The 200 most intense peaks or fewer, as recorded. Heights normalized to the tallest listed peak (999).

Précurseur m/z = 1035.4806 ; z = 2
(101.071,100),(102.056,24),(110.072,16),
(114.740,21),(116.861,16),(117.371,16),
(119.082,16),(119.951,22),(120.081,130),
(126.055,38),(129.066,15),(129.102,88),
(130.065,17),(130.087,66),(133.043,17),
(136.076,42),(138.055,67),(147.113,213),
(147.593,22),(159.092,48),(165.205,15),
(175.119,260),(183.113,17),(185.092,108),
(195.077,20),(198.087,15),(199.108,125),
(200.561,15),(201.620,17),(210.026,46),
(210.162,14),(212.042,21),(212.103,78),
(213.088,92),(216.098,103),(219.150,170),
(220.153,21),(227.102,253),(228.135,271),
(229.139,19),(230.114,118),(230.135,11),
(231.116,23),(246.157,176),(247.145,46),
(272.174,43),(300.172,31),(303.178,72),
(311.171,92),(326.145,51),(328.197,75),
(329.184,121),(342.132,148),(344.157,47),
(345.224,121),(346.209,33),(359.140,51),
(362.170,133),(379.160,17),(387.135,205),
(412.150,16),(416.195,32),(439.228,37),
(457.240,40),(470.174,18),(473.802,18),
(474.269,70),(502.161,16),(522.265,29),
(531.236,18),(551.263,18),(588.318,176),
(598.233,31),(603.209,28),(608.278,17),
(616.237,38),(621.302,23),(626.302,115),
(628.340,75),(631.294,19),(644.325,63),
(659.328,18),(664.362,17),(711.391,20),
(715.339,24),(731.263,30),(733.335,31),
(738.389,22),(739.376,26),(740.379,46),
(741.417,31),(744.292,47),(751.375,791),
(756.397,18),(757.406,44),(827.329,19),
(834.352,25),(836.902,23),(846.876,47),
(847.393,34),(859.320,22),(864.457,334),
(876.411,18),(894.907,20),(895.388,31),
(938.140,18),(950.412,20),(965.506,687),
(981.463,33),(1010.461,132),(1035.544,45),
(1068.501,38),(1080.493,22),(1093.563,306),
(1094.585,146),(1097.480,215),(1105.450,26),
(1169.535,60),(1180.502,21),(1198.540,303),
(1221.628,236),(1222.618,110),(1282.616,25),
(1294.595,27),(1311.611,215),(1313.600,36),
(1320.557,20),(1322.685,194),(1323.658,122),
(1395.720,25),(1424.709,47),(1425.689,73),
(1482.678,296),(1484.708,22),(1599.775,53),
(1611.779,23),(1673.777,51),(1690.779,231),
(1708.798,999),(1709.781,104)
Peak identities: y14 (1708.798), y6 (751.375), y8 (965.506), y7 (864.457), y9 (1093.563), b12 (1482.678), y1 (175.119), int. PE (227.102), y10 (1221.628), y14-H2O (1690.779), int. PEC(cam) (387.135), y11 (1322.685), y5 (588.318), y2 (246.157), a2 (219.150), int. DPE (342.132), b3 (362.170), imm F (120.081), int. PE-CO (199.108), y3 (345.224), int. TQ (230.114), int. DP-CO (185.092), imm Q (101.071), int. DP (213.088), int. TQ-H2O (212.103), y3-NH3 (328.197), y4 (474.269), b3-H2O (344.157), b2 (247.145), imm Y (136.076), y4-NH3 (457.240), int. PEC(cam)TQ (616.237), y12-NH3²⁺ (733.335), b9 (1105.450), imm E (102.056), int. TQ M+1 (231.116), a2 M+1 (220.153), imm C(cam) (133.043), int. DPEC(cam) (502.161)
Peptide: VFDPEC(cam)TQQTIYNEVAR
Estimated probability: 99%
Close rivals: n/a
Mods: carbamidomethylation on C6 | Theoretical neutral mass: 2068.9524 Da | Precursor error: -2.8 ppm | Matched intensity: 59% | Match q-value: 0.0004 | Residues the ladder does not order: V1-F2, P4-C6

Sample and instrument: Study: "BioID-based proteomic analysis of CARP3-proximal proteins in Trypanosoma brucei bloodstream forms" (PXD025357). Source species: Trypanosoma brucei. The enzyme used for digestion was trypsin. These spectra were measured on Q Exactive. Note that fragments of known charge are reported as if singly charged.